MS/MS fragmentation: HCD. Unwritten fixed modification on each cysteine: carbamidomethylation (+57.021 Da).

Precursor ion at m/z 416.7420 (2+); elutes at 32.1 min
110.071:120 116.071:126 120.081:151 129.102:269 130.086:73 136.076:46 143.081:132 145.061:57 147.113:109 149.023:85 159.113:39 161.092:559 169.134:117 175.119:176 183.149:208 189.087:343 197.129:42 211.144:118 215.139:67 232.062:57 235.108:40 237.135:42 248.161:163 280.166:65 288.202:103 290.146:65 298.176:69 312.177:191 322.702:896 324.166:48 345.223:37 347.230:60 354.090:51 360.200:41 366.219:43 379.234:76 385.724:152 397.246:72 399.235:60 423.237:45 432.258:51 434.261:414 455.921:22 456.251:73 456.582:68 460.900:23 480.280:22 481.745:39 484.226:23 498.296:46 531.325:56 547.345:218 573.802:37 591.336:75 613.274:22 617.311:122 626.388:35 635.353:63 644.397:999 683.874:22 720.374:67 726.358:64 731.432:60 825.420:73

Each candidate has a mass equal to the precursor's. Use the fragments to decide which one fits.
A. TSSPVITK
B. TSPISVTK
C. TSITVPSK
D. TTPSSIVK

TSPISVTK, listed as B. Matched b and y ions: 7 for A, 10 for B, 6 for C and 3 for D.

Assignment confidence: firm
Fragment annotation: 129.102 is y1-H2O, 130.086 is y1-NH3, 147.113 is y1, 161.092 is a2, 183.149 is internal-PI-CO, 189.087 is b2, 211.144 is internal-PI, 248.161 is y2, 280.166 is internal-SPI-H2O, 298.176 is internal-SPI, 322.702 is y6^2, 347.230 is y3, 366.219 is y7^2, 397.246 is internal-PISV, 434.261 is y4, 498.296 is internal-PISVT, 547.345 is y5, 626.388 is y6-H2O, 644.397 is y6, 731.432 is y7